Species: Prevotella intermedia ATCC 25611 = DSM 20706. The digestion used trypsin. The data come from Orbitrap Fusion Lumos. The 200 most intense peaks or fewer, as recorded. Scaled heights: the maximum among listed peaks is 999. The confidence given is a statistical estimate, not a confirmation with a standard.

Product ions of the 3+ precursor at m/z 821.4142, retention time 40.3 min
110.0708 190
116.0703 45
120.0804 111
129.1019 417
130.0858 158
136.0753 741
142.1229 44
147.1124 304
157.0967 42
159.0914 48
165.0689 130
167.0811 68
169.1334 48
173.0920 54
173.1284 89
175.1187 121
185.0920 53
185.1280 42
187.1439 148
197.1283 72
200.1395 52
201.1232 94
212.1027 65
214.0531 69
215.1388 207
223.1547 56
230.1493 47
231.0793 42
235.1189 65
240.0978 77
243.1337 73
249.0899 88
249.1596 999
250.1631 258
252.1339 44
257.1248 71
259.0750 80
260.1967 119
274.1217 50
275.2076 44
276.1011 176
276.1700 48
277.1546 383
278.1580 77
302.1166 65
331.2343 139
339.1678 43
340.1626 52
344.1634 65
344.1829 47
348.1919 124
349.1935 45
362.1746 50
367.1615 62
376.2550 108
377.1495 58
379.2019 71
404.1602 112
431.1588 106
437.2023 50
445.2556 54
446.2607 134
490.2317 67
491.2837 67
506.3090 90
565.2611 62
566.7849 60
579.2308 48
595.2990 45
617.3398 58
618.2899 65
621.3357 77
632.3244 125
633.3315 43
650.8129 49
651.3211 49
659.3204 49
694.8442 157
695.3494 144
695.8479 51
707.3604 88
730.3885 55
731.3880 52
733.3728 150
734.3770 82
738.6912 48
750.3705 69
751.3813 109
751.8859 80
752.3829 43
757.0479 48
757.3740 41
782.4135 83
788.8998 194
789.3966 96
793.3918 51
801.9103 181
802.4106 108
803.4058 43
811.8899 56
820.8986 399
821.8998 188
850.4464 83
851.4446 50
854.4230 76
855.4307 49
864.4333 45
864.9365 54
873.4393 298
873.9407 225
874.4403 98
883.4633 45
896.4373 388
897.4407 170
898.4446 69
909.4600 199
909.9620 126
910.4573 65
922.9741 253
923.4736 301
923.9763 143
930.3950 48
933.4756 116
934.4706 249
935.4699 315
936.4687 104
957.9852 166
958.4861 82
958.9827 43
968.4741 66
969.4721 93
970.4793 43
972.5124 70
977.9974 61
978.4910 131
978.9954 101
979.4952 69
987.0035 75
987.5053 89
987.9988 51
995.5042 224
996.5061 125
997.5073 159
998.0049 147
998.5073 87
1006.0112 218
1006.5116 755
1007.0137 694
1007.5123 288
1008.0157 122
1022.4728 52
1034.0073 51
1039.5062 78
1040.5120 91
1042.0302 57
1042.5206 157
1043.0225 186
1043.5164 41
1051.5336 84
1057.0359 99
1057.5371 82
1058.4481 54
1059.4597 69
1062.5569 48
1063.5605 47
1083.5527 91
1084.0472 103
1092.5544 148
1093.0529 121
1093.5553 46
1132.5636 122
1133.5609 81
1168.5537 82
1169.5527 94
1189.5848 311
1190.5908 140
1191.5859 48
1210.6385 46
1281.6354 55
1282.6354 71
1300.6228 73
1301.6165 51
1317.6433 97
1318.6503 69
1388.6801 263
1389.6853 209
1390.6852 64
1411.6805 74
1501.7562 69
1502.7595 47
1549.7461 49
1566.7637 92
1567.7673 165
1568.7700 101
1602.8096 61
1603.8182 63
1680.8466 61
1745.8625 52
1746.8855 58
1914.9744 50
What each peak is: 136.08 [Y immonium]; 129.10 [y1-H2O]; 896.44 [y8]; 935.47 [b17-H2O²⁺]; 1189.58 [y11]; 147.11 [y1]; 923.47 [y17²⁺ iso1]; 873.44 [y16²⁺]; 1388.68 [y13]; 922.97 [y17²⁺]; 873.94 [y16²⁺ iso1]; 995.50 [y9]; 1389.69 [y13 iso1]; 215.14 [b2]; 110.07 [H immonium]; 1043.02 [y19-NH3²⁺ iso1]; 801.91 [y15²⁺]; 276.10 [int M[Oxidation]Q]; 897.44 [y8 iso1]; 130.09 [y1-NH3]; 1042.52 [y19-NH3²⁺]; 694.84 [y13²⁺]; 733.37 [y7]; 187.14 [a2]; 695.35 [y13²⁺ iso1]; 923.98 [y17²⁺ iso2]; 1190.59 [y11 iso1]; 331.23 [y3]; 446.26 [y4]; 978.49 [y18-H2O²⁺ iso1]; 632.32 [y6]; 996.51 [y9 iso1]; 1132.56 [y10]; 260.20 [y2]; 404.16 [int M[Oxidation]QQ]; 751.38 [y14²⁺]; 802.41 [y15²⁺ iso1]; 979.00 [y18-H2O²⁺ iso2]; 874.44 [y16²⁺ iso2]; 1317.64 [y12]; 987.51 [y18²⁺ iso1]; 249.09 [int TM[Oxidation]]; 734.38 [y7 iso1]; 1133.56 [y10 iso1]; 751.89 [y14²⁺ iso1]; 987.00 [y18²⁺]; 1300.62 [y12-NH3]; 243.13 [int VE[Methyl]]; 197.13 [b2-H2O]; 257.12 [int QQ]; 1318.65 [y12 iso1]; 898.44 [y8 iso2]; 979.50 [y18-H2O²⁺ iso3]; 1501.76 [y14]; 490.23 [b4]; 344.16 [b3-H2O]; 618.29 [b5]; 1390.69 [y13 iso2]; 1603.82 [y15 iso1]; 978.00 [y18-H2O²⁺]; 1602.81 [y15]; 566.78 [y10²⁺]; 377.15 [int TM[Oxidation]Q]; 1042.03 [y19-H2O²⁺]; 864.94 [y16-H2O²⁺ iso1]; 1745.86 [y16]; 695.85 [y13²⁺ iso2]; 988.00 [y18²⁺ iso2]; 1301.62 [y12-NH3 iso1]; 793.39 [y15-NH3²⁺]; 362.17 [b3]; 659.32 [y12²⁺]; 650.81 [y12-NH3²⁺]; 1191.59 [y11 iso2]; 1502.76 [y14 iso1]; 344.18 [int VE[Methyl]T]; 864.43 [y16-H2O²⁺]; 595.30 [y11²⁺]; 633.33 [y6 iso1]; 752.38 [y14²⁺ iso2]; 231.08 [int TM[Oxidation]-H2O]; 185.13 [int IA]; 1043.52 [y19-NH3²⁺ iso2]
Peptide: LTM[Oxidation]QQVE[Methyl]TIAQGHVYTGEDALK
Confidence in the match: 0.90
Next best: none in contention
Elemental formula: C106H172N28O37S; Precursor error: +2.0 ppm; Intensity explained: 46%; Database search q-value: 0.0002